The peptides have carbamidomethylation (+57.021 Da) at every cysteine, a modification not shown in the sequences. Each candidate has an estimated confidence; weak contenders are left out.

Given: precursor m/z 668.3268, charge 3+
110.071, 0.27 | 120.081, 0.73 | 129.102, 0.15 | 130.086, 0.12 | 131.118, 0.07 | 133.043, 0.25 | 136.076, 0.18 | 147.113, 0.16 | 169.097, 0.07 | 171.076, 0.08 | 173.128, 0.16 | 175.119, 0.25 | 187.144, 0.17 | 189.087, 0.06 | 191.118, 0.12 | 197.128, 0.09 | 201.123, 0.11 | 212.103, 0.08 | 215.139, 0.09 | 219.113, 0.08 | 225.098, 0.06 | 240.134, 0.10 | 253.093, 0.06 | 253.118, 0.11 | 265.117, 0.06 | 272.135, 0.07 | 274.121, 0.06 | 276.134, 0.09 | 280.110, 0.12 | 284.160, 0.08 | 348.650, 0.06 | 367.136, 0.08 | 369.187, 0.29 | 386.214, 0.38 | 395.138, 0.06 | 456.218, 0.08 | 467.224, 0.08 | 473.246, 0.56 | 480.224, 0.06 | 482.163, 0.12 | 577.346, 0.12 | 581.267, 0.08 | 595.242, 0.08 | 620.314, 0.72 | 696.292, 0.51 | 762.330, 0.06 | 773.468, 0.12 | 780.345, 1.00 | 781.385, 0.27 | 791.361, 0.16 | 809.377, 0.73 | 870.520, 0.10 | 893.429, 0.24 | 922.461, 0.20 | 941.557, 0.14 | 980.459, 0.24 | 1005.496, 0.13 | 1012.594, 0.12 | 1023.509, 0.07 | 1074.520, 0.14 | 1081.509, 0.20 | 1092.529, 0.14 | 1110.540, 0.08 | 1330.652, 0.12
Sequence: TLDHNDIITSLCFSPNR
Confidence in the match: 0.99
Calculated monoisotopic mass: 2001.9578 Da | Precursor error: +0.4 ppm | Bonds covered: 13 of 16 | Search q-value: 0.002 | Protein: Small ribosomal subunit protein RACK1 (LOC118272196, A0A2H1WAA4) | Observed mass: 2001.959 Da
Peak labels:
110.071, 0.27 (imm H) | 120.081, 0.73 (imm F) | 129.102, 0.15 (unassigned) | 130.086, 0.12 (unassigned) | 131.118, 0.07 (unassigned) | 133.043, 0.25 (imm C(cam)) | 136.076, 0.18 (unassigned) | 147.113, 0.16 (unassigned) | 169.097, 0.07 (unassigned) | 171.076, 0.08 (int TS-H2O) | 173.128, 0.16 (int SL-CO) | 175.119, 0.25 (y1) | 187.144, 0.17 (a2) | 189.087, 0.06 (int TS) | 191.118, 0.12 (unassigned) | 197.128, 0.09 (b2-H2O) | 201.123, 0.11 (int SL) | 212.103, 0.08 (int PN) | 215.139, 0.09 (b2) | 219.113, 0.08 (unassigned) | 225.098, 0.06 (int DH-CO) | 240.134, 0.10 (unassigned) | 253.093, 0.06 (int DH) | 253.118, 0.11 (unassigned) | 265.117, 0.06 (unassigned) | 272.135, 0.07 (y2-NH3) | 274.121, 0.06 (int LC) | 276.134, 0.09 (unassigned) | 280.110, 0.12 (unassigned) | 284.160, 0.08 (unassigned) | 348.650, 0.06 (b6²⁺) | 367.136, 0.08 (int DHN) | 369.187, 0.29 (y3-NH3) | 386.214, 0.38 (y3) | 395.138, 0.06 (int CFS) | 456.218, 0.08 (y4-NH3) | 467.224, 0.08 (b4) | 473.246, 0.56 (y4) | 480.224, 0.06 (unassigned) | 482.163, 0.12 (int DHND) | 577.346, 0.12 (unassigned) | 581.267, 0.08 (b5) | 595.242, 0.08 (unassigned) | 620.314, 0.72 (y5) | 696.292, 0.51 (b6) | 762.330, 0.06 (y6-H2O) | 773.468, 0.12 (unassigned) | 780.345, 1.00 (y6) | 781.385, 0.27 (a7) | 791.361, 0.16 (b7-H2O) | 809.377, 0.73 (b7) | 870.520, 0.10 (unassigned) | 893.429, 0.24 (y7) | 922.461, 0.20 (b8) | 941.557, 0.14 (unassigned) | 980.459, 0.24 (y8) | 1005.496, 0.13 (b9-H2O) | 1012.594, 0.12 (unassigned) | 1023.509, 0.07 (b9) | 1074.520, 0.14 (unassigned) | 1081.509, 0.20 (y9) | 1092.529, 0.14 (b10-H2O) | 1110.540, 0.08 (b10) | 1330.652, 0.12 (unassigned)

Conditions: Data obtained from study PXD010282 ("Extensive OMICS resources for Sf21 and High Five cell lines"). The study covers Spodoptera frugiperda and Trichoplusia ni. Recorded for this sample: strain: Sf21; material: cells; extract: tryptic peptides, high pH reversed-phase prefractionated; method: MaxQuant Andromeda peak list, HCD FTMS. Protease for the digest: trypsin. These are deconvoluted peaks, so an ion of higher charge, the precursor included, can appear at its 1+ m/z.